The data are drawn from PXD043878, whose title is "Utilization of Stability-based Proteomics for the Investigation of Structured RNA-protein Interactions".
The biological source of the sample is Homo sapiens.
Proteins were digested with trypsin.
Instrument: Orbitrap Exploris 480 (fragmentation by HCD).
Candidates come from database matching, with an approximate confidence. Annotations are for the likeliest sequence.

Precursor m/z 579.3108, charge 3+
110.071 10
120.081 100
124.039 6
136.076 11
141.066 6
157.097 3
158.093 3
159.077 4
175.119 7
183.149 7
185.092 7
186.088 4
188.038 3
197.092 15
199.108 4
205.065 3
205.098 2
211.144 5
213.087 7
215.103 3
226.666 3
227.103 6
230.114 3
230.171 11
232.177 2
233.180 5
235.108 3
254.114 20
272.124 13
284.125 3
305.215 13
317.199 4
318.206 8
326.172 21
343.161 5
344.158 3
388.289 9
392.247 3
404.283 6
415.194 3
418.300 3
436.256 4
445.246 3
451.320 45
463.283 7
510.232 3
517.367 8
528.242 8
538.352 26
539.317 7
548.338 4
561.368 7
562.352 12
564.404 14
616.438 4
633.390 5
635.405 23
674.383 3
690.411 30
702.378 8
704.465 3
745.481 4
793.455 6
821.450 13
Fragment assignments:
- y1+ +K(tmtpro), 451.320
- y2+ +S, 538.352
- y3+ +P, 635.405
- y3++, 318.206
- b2+ +(ac)-AT, 215.103
- b3+ +G, 272.124
- b4+ +A, 343.161
- b6+ +NA, 528.242
- b2-H2O+, 197.092
- b3-H2O+, 254.114
- b6-H2O+, 510.232
- internal TG-H2O, 141.066
- internal PS-CO, 157.097
- internal AN-CO, 158.093
- internal TG, 159.077
- internal PL-CO, 183.149
- internal PS, 185.092
- internal AN, 186.088
- internal TP, 199.108
- internal PL, 211.144
- internal TGA, 230.114
- internal PLD, 326.172
- internal TGAN, 344.158
- imm(F), 120.081
- intact tag, 305.215
Hits:
- (ac)-ATGANATPLDFPSK(tmtpro) (prob. 99%)
Mods: acetylation on the N-terminus and a TMTpro tag on K14
Molecular formula: C71[13C]7H123N17[15N]2O25
Organism: Homo sapiens